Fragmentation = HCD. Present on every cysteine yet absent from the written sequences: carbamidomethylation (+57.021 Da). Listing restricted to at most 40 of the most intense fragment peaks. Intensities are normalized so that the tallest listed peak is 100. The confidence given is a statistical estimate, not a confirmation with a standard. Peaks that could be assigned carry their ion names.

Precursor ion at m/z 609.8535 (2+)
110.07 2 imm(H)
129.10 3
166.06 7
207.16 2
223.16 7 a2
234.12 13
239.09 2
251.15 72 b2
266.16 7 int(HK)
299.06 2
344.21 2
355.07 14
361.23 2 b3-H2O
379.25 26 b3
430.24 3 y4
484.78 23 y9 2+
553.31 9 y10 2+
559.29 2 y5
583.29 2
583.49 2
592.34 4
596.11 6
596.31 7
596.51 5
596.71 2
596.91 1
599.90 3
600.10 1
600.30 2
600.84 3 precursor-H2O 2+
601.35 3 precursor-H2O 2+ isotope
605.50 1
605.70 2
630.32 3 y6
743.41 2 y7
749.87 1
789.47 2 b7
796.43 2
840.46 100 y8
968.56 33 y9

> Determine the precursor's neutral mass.
The calculation (m/z − 1.00728) × 2 returns 1217.692 Da.

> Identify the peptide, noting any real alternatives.
LHKPLAEGTPR (0.99)

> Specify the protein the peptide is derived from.
DNA-binding protein Ikaros (IKZF1, Q13422), residues 350 to 360.